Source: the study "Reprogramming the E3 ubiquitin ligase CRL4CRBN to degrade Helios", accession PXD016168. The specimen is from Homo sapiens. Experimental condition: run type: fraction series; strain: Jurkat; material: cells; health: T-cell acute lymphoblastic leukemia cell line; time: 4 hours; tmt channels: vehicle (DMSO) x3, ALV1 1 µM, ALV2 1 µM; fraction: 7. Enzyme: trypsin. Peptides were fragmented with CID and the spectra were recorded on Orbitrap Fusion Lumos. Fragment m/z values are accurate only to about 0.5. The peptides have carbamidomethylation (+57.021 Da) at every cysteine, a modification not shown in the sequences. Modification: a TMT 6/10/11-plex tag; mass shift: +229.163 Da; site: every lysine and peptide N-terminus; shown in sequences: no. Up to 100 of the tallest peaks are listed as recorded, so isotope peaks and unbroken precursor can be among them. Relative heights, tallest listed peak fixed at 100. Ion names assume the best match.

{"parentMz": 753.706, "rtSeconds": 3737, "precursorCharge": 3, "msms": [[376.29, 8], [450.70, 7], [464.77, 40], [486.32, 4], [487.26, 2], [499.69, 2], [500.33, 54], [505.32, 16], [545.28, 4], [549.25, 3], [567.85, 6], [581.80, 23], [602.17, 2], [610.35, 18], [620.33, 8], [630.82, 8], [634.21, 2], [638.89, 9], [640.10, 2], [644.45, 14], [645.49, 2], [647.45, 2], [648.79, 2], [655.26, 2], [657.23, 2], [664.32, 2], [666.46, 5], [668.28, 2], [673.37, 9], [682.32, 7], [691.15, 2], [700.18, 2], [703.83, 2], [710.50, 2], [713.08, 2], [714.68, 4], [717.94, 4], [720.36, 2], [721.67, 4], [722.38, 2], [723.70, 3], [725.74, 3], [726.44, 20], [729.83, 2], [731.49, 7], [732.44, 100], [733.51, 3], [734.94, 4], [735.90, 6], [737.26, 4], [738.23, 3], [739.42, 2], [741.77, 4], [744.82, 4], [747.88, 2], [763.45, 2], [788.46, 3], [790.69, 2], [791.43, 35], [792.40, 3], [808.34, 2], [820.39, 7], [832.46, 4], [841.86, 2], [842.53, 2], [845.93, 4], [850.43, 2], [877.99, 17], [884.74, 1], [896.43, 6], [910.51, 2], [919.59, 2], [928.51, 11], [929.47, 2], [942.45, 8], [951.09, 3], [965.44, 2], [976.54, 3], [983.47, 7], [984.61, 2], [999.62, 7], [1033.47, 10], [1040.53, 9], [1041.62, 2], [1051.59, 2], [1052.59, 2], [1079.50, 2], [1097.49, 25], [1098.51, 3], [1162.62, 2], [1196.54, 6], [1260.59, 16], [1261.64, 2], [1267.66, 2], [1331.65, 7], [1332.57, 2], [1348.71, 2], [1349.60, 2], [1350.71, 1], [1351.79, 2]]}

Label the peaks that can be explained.
y1 at 376.29; b6++ at 464.77; b7++ at 500.33; y2 at 505.32; b3 at 545.28; y8++ at 549.25; b8++ at 581.80; b9++ at 610.35; y3 at 620.33; y9++ at 630.82; b10++ at 638.89; b4 at 644.45; b4 M+1 at 645.49; y10++ at 666.46; b11-H2O++ at 673.37; b11++ at 682.32; y4-H2O at 731.49; y4-NH3 at 732.44; y4-NH3 M+1 at 733.51; y11++ at 734.94; b5 at 791.43; b5 M+1 at 792.40; y12++ at 808.34; b13++ at 820.39; b14++ at 877.99; y5 at 896.43; b6 at 928.51; b6 M+1 at 929.47; y15++ at 951.09; y6 at 983.47; y6 M+1 at 984.61; b7 at 999.62; y7 at 1040.53; y7 M+1 at 1041.62; y8-H2O at 1079.50; y8 at 1097.49; y8 M+1 at 1098.51; b8 at 1162.62; y9 at 1260.59; y9 M+1 at 1261.64; y10 at 1331.65; y10 M+1 at 1332.57

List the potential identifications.
ESVVFHAYGGSM(+15.99)EDEK (99%)

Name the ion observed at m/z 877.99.
m/z 877.99 is identified as b14++, representing the first 14 residues (ESVVFHAYGGSMED), charge 2+.

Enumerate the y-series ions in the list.
y1, y2, y3, y5, y6, y7, y8, y9, y10, y11, y12 and y15.

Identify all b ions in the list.
b3, b4, b5, b6, b7, b8, b9, b10, b11, b13 and b14.